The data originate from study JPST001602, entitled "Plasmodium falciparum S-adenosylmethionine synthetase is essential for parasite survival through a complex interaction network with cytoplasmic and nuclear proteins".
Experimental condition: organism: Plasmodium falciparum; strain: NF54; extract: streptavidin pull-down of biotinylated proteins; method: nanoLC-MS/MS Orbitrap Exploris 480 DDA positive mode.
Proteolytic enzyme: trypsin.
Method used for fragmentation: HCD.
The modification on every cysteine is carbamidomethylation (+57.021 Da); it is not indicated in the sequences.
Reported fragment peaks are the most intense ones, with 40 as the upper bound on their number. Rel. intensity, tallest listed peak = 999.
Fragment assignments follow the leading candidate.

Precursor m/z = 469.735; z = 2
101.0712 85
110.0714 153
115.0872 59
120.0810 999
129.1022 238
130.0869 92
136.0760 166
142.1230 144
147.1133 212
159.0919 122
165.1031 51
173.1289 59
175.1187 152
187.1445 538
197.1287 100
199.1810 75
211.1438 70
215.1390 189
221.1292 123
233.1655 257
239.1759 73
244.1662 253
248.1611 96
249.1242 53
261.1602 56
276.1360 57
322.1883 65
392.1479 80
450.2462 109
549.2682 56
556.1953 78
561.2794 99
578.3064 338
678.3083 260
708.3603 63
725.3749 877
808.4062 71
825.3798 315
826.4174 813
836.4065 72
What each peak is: 147.1133 -> y1+ +K | 248.1611 -> y2+ +T | 549.2682 -> y4+ +DW | 678.3083 -> y5+ +E | 825.3798 -> y6+ +F | 261.1602 -> b2+ +IF | 129.1022 -> y1-H2O+ | 130.0869 -> y1-NH3+ | 233.1655 -> a2+ | 392.1479 -> int. FED | 120.0810 -> imm(F) | 159.0919 -> imm(W)
Top hit: IFEDWTK (99%)
Modifications: none
Molecular formula: C45H63N9O13
Explained intensity: 36%
Backbone bonds with an ion: 5 of 6
Neutral mass: 937.455 Da
Residues the ladder does not order: D4-W5